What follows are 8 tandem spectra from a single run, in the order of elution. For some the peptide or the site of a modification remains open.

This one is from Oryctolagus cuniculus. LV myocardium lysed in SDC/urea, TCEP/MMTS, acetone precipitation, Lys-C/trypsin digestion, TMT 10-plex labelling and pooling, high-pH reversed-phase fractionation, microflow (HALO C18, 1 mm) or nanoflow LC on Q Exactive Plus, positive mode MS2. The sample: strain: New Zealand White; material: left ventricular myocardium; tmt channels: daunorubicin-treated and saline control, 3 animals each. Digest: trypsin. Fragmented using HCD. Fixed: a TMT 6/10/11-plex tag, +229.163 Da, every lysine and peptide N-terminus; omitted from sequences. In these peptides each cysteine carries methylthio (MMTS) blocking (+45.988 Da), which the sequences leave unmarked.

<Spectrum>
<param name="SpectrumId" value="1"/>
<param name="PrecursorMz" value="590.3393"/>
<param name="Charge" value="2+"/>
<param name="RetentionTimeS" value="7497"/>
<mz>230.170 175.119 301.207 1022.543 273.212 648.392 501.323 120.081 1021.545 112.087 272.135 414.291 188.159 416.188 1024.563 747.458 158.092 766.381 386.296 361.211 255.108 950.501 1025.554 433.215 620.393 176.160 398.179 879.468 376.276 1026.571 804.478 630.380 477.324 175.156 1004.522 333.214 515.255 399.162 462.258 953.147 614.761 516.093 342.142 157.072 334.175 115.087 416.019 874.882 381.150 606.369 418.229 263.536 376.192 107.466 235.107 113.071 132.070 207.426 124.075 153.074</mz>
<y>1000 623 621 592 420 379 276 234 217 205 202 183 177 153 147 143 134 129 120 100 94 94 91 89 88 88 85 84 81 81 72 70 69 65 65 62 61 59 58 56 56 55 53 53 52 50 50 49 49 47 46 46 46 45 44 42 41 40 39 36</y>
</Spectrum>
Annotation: 175.119 y1 +R | 376.192 y3 +SN | 433.215 y4 +G | 766.381 y7 +SFV | 879.468 y8 +I | 301.207 b1 +A | 414.291 b2 +I | 501.323 b3 +S | 648.392 b4 +F | 747.458 b5 +V | 804.478 b6 +G | 158.092 y1-NH3 | 272.135 y2-NH3 | 416.188 y4-NH3 | 515.255 y5-NH3 | 630.380 b4-H2O | 273.212 a1 | 386.296 a2 | 620.393 a4 | 235.107 internal-SF | 334.175 internal-SFV | 112.087 Imm-R-NH3 | 120.081 Imm-F | 230.170 intact tag
Top candidate: AISFVGSNR [99%]
Formula: C49[13C]4H87N14[15N]O15 | Intensity explained: 64% | Bonds covered: 7 of 8

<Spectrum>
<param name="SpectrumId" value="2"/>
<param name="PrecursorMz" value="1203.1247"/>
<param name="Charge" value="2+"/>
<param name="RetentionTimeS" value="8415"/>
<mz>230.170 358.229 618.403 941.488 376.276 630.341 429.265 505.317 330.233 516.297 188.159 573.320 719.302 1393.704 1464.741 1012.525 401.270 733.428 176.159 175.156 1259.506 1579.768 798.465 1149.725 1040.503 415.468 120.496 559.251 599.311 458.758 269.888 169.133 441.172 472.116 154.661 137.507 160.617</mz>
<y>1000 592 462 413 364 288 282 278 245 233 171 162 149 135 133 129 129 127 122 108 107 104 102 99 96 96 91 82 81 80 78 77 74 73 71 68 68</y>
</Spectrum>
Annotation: 376.276 y1 +K | 505.317 y2 +E | 618.403 y3 +L | 733.428 y4 +D | 1393.704 y10 | 1464.741 y11 +A | 1579.768 y12 +D | 358.229 b1 +Q | 429.265 b2 +A | 516.297 b3 +S | 573.320 b4 +G | 630.341 b5 +G | 941.488 b8 +PVD | 1012.525 b9 +A | 330.233 a1 | 401.270 a2 | 719.302 internal-PSYQQD | 230.170 intact tag
Top candidate: QASGGPVDAGPSYQQDLEK [99%]
Formula: C98[13C]8H167N25[15N]2O36 | Intensity explained: 75% | Bonds covered: 12 of 18

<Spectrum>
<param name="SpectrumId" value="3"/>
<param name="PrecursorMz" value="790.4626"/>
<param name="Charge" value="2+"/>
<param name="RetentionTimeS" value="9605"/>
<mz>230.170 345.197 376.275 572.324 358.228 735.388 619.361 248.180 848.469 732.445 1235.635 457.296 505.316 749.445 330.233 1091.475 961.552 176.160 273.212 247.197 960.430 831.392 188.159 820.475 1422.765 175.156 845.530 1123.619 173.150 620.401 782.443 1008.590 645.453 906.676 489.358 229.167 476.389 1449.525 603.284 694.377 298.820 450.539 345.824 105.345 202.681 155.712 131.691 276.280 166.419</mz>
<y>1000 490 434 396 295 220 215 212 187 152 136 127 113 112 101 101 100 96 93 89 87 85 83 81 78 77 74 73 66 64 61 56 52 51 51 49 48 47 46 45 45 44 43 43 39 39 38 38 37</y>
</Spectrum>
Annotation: 376.275 y1 +K | 505.316 y2 +E | 619.361 y3 +N | 732.445 y4 +I | 845.530 y5 +L | 1008.590 y6 +Y | 1123.619 y7 +D | 358.228 b1 +Q | 457.296 b2 +V | 572.324 b3 +D | 735.388 b4 +Y | 848.469 b5 +L | 961.552 b6 +I | 330.233 a1 | 820.475 a5 | 230.170 intact tag
Top candidate: QVDYLINEK [99%]
Formula: C66[13C]8H120N14[15N]2O21 | Intensity explained: 57% | Bonds covered: 8 of 8

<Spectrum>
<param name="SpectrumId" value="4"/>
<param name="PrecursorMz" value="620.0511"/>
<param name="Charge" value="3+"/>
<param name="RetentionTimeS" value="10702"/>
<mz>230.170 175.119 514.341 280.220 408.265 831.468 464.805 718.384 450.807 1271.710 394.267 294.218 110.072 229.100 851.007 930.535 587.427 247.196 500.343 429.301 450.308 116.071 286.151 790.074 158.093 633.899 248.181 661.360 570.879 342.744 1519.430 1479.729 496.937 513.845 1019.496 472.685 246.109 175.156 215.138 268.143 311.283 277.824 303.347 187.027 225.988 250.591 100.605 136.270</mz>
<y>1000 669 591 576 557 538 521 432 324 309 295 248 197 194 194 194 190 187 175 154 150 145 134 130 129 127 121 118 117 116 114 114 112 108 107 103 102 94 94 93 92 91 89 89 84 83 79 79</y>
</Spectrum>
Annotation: 175.119 y1 +R | 661.360 y6 | 718.384 y7 +G | 831.468 y8 +L | 930.535 y9 +V | 1271.710 y12 +PML | 587.427 b1 +K | 294.218 b1++ | 342.744 b2++ +P | 408.265 b3++ +M | 464.805 b4++ +L | 514.341 b5++ +V | 570.879 b6++ +L | 158.093 y1-NH3 | 286.151 y2-NH3 | 633.899 b8-H2O++ | 229.100 internal-PM | 246.109 internal-SSA | 230.170 intact tag
Top candidate: KPMLVLGSSALQR [99%]
Formula: C77[13C]8H150N20[15N]2O21S | Intensity explained: 60% | Bonds covered: 8 of 12

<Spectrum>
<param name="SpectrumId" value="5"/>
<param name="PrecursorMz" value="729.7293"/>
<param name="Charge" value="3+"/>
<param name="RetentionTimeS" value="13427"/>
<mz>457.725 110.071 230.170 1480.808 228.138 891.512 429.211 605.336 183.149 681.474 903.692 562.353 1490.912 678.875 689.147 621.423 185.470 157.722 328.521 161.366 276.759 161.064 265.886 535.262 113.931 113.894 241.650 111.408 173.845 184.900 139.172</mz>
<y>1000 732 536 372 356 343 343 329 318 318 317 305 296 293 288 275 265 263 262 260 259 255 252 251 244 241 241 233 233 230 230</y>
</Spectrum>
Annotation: 562.353 y2 +WK | 891.512 y5 +SLE | 605.336 b3 +CLI | 429.211 b5++ +HD | 457.725 b6++ +G | 110.071 Imm-H | 230.170 intact tag
Top candidate: CLIHDGATPISLEWK [90%]
Formula: C93[13C]8H161N21[15N]2O26S2 | Intensity explained: 35% | Bonds covered: 5 of 14

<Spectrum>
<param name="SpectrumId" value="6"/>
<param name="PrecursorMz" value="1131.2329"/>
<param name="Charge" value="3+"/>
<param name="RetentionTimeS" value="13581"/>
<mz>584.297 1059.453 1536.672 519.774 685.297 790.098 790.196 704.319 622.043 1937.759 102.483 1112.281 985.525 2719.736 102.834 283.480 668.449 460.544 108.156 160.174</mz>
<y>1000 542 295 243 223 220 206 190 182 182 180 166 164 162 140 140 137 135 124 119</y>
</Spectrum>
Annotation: 704.319 y6 | 1059.453 y9 +PEE | 1536.672 y14 | 519.774 b7++ | 584.297 b8++ +E
Top candidate: HLDTEVNEVYISLLPAPPDPEEEEEAAR [60%]

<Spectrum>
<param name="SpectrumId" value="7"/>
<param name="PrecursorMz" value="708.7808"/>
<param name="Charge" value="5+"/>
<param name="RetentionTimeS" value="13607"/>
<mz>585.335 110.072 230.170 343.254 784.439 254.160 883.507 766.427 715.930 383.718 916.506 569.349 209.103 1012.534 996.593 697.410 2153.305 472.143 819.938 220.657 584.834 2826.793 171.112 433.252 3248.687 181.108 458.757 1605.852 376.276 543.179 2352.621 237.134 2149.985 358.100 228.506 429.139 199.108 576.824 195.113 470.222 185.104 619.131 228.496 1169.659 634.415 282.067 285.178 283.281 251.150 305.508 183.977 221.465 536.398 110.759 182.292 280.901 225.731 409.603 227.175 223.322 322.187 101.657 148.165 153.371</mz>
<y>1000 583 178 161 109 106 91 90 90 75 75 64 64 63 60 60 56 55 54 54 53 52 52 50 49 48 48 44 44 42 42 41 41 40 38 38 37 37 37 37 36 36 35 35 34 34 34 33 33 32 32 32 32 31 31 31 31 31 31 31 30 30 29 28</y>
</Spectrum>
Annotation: 376.276 y1 +K | 916.506 y5 | 458.757 y5++ | 1169.659 y7 +PR | 585.335 y7++ | 819.938 y12++ | 343.254 b1 +I | 569.349 b3 +PE | 697.410 b4 +Q | 784.439 b5 +S | 883.507 b6 +V | 996.593 b7 +L | 715.930 b11++ | 576.824 y7-NH3++ | 766.427 b5-H2O | 171.112 internal-PT-CO | 181.108 internal-HA-CO | 199.108 internal-PT | 209.103 internal-HA | 227.175 internal-LL | 251.150 internal-LH | 254.160 internal-PR | 322.187 internal-LHA | 358.100 internal-HAC | 429.139 internal-HACA | 470.222 internal-PTGVD | 472.143 internal-CAHN | 110.072 Imm-H | 230.170 intact tag
Top candidate: IPEQSVLLLHACAHNPTGVDPRPEQWK [90%]
Formula: C152[13C]8H253N41[15N]2O43S2 | Intensity explained: 71% | Bonds covered: 11 of 26

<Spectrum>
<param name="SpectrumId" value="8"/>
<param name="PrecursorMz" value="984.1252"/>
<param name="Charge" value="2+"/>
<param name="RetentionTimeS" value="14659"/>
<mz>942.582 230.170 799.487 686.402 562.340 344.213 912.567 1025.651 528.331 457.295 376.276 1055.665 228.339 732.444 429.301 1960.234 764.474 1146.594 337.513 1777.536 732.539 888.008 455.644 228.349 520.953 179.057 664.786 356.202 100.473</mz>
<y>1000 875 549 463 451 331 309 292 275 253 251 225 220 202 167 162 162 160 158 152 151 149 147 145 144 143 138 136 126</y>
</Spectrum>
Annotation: 376.276 y1 +K | 562.340 y3 +GE | 732.444 y5 +GI | 942.582 y7 +PL | 1055.665 y8 +L | 344.213 b1 +N | 457.295 b2 +L | 528.331 b3 +A | 686.402 b5 +GT | 799.487 b6 +L | 912.567 b7 +I | 1025.651 b8 +L | 429.301 a2 | 230.170 intact tag
Top candidate: NLAGTLILPLGIGEK [99%]
Formula: C85[13C]8H161N19[15N]2O24 | Intensity explained: 71% | Bonds covered: 10 of 14